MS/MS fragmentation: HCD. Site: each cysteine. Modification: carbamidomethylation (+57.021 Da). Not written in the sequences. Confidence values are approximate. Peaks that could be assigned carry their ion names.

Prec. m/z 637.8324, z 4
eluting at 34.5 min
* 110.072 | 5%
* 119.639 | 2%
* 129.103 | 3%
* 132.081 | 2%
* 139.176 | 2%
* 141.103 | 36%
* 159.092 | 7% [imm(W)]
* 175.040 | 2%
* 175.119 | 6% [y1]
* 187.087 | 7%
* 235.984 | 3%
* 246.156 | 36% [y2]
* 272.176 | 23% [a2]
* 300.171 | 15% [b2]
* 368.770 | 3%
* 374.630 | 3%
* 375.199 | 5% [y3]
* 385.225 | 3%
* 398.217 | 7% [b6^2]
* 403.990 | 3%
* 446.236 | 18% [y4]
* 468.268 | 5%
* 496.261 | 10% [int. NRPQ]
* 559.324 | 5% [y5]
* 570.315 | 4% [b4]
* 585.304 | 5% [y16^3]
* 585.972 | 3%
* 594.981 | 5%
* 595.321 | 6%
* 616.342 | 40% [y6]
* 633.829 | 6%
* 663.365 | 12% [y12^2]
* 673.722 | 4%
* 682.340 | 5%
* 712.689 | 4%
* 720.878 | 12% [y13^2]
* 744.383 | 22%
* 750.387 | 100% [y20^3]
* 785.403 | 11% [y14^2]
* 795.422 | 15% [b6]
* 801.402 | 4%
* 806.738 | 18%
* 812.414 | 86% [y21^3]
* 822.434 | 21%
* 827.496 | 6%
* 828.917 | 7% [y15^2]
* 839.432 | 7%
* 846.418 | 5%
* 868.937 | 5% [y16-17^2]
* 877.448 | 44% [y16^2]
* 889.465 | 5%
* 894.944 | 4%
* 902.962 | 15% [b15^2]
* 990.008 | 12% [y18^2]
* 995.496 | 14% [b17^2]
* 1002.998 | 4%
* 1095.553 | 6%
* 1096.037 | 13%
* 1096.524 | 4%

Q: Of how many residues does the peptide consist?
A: It has 22 residues.

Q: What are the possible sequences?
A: LWNRPQPSEDRLPSQQGLAEAR (prob. 0.99)

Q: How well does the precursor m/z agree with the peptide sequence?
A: Referenced to the computed m/z of 637.8308, the error is +2.5 ppm.